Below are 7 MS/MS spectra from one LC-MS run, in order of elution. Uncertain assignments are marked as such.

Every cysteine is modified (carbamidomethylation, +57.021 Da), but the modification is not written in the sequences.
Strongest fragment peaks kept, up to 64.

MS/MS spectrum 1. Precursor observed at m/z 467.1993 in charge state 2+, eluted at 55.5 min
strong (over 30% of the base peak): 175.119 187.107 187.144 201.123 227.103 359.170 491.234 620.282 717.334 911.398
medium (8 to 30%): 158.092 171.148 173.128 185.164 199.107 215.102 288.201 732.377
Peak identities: none
Ranked matches: none found
Precursor neutral mass: 932.384 Da

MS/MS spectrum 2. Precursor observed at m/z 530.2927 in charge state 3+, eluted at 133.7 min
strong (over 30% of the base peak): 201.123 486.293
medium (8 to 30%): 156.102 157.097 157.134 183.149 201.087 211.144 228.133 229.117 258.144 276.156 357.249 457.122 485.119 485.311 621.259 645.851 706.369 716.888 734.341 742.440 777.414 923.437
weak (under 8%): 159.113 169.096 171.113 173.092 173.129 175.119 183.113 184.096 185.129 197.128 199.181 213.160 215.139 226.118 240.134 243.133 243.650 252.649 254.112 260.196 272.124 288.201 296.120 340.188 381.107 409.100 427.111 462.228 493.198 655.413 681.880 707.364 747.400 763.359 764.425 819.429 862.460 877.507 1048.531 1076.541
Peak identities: none
Ranked matches: not identified
Precursor neutral mass: 1587.856 Da

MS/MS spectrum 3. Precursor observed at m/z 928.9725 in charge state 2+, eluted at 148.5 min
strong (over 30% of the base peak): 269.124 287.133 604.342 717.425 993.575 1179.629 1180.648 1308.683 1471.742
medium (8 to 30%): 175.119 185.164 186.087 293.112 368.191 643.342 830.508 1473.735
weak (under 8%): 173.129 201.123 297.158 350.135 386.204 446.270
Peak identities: none
Ranked matches: no reliable match
Precursor neutral mass: 1855.930 Da

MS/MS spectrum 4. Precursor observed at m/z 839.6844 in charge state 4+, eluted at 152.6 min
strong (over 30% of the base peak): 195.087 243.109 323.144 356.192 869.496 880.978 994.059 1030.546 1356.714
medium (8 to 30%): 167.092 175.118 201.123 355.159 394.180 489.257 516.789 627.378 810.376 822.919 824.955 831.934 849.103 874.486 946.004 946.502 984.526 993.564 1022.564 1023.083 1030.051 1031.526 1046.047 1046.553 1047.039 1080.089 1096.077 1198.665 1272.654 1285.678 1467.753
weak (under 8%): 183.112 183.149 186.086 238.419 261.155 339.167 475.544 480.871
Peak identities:
175.118,y1
627.378,y5
946.004,y16^2
1046.047,y18^2
1272.654,y22^2
243.109,b3
356.192,b4
339.167,b4-NH3
946.502,y16^2 13C
1046.553,y18^2 13C
Ranked matches:
1) GGQIIANGTPEQVAEMPQSHTGHFLKPLLER, probability 0.60
2) anything else, probability 0.40
Precursor neutral mass: 3354.708 Da

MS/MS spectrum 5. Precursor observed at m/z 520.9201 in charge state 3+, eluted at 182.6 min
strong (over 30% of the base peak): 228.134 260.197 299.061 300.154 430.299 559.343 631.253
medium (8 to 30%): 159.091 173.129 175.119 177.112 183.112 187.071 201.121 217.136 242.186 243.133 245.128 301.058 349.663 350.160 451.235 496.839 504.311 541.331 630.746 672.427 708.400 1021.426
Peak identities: none
Ranked matches: no peptide assigned
Precursor neutral mass: 1559.738 Da

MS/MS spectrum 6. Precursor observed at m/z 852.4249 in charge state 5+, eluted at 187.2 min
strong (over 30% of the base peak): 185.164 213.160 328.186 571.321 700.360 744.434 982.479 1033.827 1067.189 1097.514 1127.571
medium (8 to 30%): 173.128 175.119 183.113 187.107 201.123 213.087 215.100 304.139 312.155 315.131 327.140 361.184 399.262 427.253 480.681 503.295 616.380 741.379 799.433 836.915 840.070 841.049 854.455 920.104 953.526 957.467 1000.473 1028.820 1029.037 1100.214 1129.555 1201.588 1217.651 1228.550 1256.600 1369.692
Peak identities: none
Ranked matches: unidentified
Precursor neutral mass: 4257.088 Da

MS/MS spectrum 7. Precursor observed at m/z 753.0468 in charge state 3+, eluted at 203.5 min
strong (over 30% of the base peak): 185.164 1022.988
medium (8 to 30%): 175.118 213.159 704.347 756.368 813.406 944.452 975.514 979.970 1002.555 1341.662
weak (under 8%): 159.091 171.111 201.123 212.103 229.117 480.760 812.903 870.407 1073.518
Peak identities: none
Ranked matches: unknown
Precursor neutral mass: 2256.119 Da

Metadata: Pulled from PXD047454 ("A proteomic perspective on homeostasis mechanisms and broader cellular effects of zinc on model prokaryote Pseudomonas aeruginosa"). Origin (species): Pseudomonas aeruginosa PAO1. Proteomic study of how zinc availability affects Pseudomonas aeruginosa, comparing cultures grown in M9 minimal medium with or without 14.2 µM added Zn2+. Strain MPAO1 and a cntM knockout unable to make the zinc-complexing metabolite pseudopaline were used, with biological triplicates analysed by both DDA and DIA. Proteins were subjected to digestion with trypsin. Tandem mass spectra were obtained on Q Exactive.